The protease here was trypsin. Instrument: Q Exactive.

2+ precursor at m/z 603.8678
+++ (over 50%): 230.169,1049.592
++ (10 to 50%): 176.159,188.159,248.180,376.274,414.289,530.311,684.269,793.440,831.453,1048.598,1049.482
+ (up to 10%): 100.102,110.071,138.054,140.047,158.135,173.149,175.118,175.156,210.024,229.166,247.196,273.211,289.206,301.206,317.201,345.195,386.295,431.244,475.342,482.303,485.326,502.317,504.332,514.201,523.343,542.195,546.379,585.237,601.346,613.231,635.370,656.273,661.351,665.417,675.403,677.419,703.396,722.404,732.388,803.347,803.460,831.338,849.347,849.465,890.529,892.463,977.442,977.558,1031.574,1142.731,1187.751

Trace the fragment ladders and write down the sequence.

Since the precursor at m/z 603.8678 has charge 2+, its neutral mass is 1205.721 Da.

y fragments, read from the C-terminus, starting with one water and one proton (19.018):
y1 376.274: +357.256 = K(+229.16)
y2 475.342: +99.068 = V
y3 546.379: +71.037 = A
y4 677.419: +131.040 = M
y6 890.529: +213.110 = a gap that could be G + R, or N + V
MH+ - last y ion: 316.20 = S with the terminal +229.16

We read the b series from the N-terminus, starting from a proton (1.007):
b1 317.201: +316.194 = S with the terminal +229.16
b2 431.244: +114.043 = N
b3 530.311: +99.067 = V
b4 661.351: +131.040 = M
b5 732.388: +71.037 = A
b6 831.453: +99.065 = V
From the end of the b ladder to the whole peptide (MH+, less water): 357.26 = K(+229.16)

The matching peptide is [+229.1629]-SNVMAVK[+229.1629]; 1205.721 Da is its calculated mass.

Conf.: very strong, 99%
Peak assignments: 376.274 y1 | 475.342 y2 | 546.379 y3 | 677.419 y4 | 890.529 y6 | 317.201 b1 | 431.244 b2 | 530.311 b3 | 661.351 b4 | 732.388 b5 | 831.453 b6 | 289.206 a1 | 502.317 a3 | 803.460 a6 | 230.169 whole tag